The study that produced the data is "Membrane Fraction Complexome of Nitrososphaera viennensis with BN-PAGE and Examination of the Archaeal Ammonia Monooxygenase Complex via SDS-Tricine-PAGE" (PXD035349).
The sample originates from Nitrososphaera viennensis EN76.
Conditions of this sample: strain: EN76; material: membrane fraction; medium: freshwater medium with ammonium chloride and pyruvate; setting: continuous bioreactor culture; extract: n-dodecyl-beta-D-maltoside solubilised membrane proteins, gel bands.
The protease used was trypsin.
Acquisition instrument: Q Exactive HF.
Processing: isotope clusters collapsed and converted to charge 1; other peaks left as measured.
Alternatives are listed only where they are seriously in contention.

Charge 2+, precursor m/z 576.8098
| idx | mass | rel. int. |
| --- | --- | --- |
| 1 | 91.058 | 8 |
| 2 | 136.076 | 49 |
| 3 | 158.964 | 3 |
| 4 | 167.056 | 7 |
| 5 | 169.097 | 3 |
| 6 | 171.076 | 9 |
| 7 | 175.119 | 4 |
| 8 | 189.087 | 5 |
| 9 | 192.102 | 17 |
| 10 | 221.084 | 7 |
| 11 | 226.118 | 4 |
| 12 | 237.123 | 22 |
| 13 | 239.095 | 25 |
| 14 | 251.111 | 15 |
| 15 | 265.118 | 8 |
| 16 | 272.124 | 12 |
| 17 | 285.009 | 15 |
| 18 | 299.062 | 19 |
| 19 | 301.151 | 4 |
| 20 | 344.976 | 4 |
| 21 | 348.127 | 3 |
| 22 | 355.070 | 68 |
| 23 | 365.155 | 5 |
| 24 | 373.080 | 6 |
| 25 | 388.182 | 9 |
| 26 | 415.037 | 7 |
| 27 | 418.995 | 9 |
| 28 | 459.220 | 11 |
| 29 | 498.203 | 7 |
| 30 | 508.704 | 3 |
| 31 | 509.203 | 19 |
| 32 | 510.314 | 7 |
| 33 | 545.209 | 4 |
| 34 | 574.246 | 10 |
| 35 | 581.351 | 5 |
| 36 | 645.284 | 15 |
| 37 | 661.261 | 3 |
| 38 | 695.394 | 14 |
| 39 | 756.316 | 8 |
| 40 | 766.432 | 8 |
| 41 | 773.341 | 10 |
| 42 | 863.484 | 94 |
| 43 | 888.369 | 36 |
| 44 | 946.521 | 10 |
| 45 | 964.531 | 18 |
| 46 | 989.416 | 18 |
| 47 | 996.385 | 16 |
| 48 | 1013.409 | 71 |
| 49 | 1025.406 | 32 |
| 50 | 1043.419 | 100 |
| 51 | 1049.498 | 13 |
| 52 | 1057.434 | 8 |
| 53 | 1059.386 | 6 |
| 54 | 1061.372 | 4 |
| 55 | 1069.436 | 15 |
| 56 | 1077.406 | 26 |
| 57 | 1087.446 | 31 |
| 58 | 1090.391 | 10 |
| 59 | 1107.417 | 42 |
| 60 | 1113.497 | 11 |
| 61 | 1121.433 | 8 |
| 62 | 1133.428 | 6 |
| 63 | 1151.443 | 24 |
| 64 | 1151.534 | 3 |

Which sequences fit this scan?
STTPANAHVVR - very high, 99%

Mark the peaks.
175.119  y(1)+
510.314  y(4)+
581.351  y(5)+
695.394  y(6)+
766.432  y(7)+
863.484  y(8)+
964.531  y(9)+
189.087  b(2)+
946.521  y(9)-H2O+
171.076  b(2)-H2O+
272.124  b(3)-H2O+

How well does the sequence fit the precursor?
The theoretical m/z is 576.8096, which gives an error of +0.3 ppm.